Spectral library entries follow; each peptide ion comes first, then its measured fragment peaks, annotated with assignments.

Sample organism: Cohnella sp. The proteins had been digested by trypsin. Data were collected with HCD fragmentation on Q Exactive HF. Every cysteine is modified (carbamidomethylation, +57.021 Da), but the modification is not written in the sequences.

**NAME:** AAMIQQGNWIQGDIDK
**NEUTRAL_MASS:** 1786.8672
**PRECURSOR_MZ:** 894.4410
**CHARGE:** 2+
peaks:
m/z 101.072 (10) imm(Q),
m/z 104.053 (55) imm(M),
m/z 129.102 (12) y(1)-H2O,
m/z 130.087 (7) y(1)-NH3,
m/z 136.076 (8),
m/z 143.082 (9) b(2),
m/z 147.113 (16) y(1),
m/z 178.054 (9),
m/z 210.026 (9),
m/z 217.138 (17),
m/z 229.101 (37),
m/z 242.150 (18) internal IQ,
m/z 257.124 (9) internal QQ,
m/z 262.139 (20) y(2),
m/z 274.123 (100) b(3),
m/z 359.211 (23) a(4),
m/z 375.225 (13) y(3),
m/z 387.207 (28) b(4),
m/z 515.265 (9) b(5),
m/z 547.274 (47) y(5),
m/z 597.242 (11),
m/z 643.332 (8),
m/z 657.327 (8) y(6)-H2O,
m/z 658.309 (20) y(6)-NH3,
m/z 675.332 (37) y(6),
m/z 692.341 (13) y(12)-H2O++,
m/z 693.328 (8),
m/z 773.901 (12),
m/z 788.419 (28) y(7),
m/z 885.924 (8) precursor-NH3++,
m/z 974.492 (15) y(8),
m/z 975.513 (10),
m/z 1000.464 (7) b(9),
m/z 1088.541 (12) y(9),
m/z 1089.525 (8),
m/z 1145.563 (55) y(10),
m/z 1256.592 (26) y(11)-NH3,
m/z 1273.619 (25) y(11),
m/z 1384.655 (30) y(12)-NH3,
m/z 1401.680 (21) y(12)
Match probability: 99%

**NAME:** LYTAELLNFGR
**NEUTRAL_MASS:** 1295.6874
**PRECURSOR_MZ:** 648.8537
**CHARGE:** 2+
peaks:
m/z 104.053 (9),
m/z 110.072 (9),
m/z 120.081 (20) imm(F),
m/z 129.103 (10),
m/z 136.076 (76) imm(Y),
m/z 145.097 (9) internal TA-CO,
m/z 147.113 (6),
m/z 173.093 (13) internal TA,
m/z 175.120 (10) y(1),
m/z 207.113 (7),
m/z 232.141 (8) y(2),
m/z 243.135 (6) internal EL,
m/z 249.160 (100) a(2),
m/z 251.122 (23),
m/z 265.118 (9) internal YT,
m/z 277.155 (38) b(2),
m/z 279.117 (14),
m/z 302.135 (8) internal TAE,
m/z 303.516 (14),
m/z 360.193 (10) b(3)-H2O,
m/z 378.203 (14) b(3),
m/z 397.208 (6),
m/z 431.231 (7) b(4)-H2O,
m/z 493.253 (34) y(4),
m/z 501.774 (9) y(9)-H2O++,
m/z 583.305 (13) y(10)-H2O++,
m/z 606.337 (42) y(5),
m/z 639.847 (13) precursor-H2O++,
m/z 719.422 (40) y(6),
m/z 790.396 (7),
m/z 791.394 (7),
m/z 848.464 (45) y(7),
m/z 903.475 (6),
m/z 904.486 (9),
m/z 919.500 (44) y(8),
m/z 1003.532 (6) y(9)-NH3,
m/z 1017.572 (10),
m/z 1020.549 (100) y(9),
m/z 1030.532 (5),
m/z 1183.604 (9) y(10)
Match probability: 99%

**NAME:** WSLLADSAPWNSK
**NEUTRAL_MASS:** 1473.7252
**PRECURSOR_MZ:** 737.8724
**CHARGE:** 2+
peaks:
m/z 101.072 (16),
m/z 102.056 (36),
m/z 120.081 (29),
m/z 129.103 (41) y(1)-H2O,
m/z 136.076 (24),
m/z 147.113 (37) y(1),
m/z 159.092 (31) imm(W),
m/z 159.113 (32),
m/z 187.108 (25),
m/z 218.151 (19),
m/z 243.134 (20),
m/z 256.109 (22) b(2)-H2O,
m/z 274.121 (20) b(2),
m/z 303.519 (18),
m/z 318.146 (20),
m/z 369.192 (39) b(3)-H2O,
m/z 390.188 (17),
m/z 403.231 (47),
m/z 424.220 (19),
m/z 516.315 (32),
m/z 551.257 (17),
m/z 631.321 (51) y(5),
m/z 663.384 (50),
m/z 664.353 (23),
m/z 765.350 (17),
m/z 770.406 (36),
m/z 779.370 (54),
m/z 789.388 (16) y(7),
m/z 791.444 (27),
m/z 850.448 (16),
m/z 878.438 (100),
m/z 897.487 (19),
m/z 904.412 (23) y(8),
m/z 975.454 (45) y(9),
m/z 991.527 (34),
m/z 1074.530 (15),
m/z 1088.543 (26) y(10),
m/z 1091.551 (26),
m/z 1120.571 (16),
m/z 1220.593 (15)
Match probability: 99%